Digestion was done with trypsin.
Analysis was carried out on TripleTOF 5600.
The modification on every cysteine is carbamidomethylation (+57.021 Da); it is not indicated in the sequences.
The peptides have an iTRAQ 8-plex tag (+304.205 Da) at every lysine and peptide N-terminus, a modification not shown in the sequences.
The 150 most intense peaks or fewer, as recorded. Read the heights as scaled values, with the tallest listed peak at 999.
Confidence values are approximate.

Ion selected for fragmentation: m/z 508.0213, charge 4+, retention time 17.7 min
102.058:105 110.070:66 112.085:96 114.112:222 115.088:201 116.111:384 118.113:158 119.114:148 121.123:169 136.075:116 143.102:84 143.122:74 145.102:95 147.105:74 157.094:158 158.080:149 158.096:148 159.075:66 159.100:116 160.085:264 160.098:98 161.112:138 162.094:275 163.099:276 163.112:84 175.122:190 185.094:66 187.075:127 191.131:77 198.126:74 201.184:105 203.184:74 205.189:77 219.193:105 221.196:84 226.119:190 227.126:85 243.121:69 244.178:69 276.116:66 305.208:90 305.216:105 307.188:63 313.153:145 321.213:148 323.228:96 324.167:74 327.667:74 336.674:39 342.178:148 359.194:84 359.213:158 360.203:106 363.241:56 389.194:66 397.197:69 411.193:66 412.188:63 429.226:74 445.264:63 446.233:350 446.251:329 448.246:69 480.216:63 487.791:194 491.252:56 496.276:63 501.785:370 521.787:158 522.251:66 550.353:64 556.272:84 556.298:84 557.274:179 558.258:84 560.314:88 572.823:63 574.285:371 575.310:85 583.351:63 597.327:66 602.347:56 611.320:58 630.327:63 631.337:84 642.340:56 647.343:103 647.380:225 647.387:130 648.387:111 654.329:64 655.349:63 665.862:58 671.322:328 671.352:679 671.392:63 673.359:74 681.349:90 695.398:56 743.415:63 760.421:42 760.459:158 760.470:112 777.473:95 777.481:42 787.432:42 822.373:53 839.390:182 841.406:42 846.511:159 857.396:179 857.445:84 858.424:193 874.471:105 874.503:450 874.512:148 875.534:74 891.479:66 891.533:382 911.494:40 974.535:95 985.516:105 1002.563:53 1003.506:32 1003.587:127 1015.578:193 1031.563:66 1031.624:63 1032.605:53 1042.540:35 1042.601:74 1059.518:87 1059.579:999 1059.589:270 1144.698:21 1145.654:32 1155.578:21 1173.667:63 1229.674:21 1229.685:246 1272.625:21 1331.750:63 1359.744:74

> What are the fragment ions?
y1 +R 175.122, y4 +SPS 446.233, y5 +Q 574.285, y6 +P 671.352, y8 +GE 857.396, y11 +QGI 1155.578, b3 +RAD 647.380, b4 +L 760.459, b5 +N 874.503, b6 +Q 1002.563, b6++ 501.785, b7 +G 1059.589, b9 +IG 1229.685, y3-NH3 342.178, y5-H2O 556.272, y5-NH3 557.274, y6-NH3 654.329, y6-NH3++ 327.667, y8-H2O 839.390, b6-NH3 985.516, b7-NH3 1042.540, b7-NH3++ 521.787, a5 846.511, reporter ion 114.112, reporter ion 116.111, reporter ion 118.113, reporter ion 119.114, b3 isotope 648.387

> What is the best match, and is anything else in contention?
RADLNQGIGEPQSPSR 99%

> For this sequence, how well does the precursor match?
The mass error is -4.6 ppm, as the calculated m/z is 508.0237.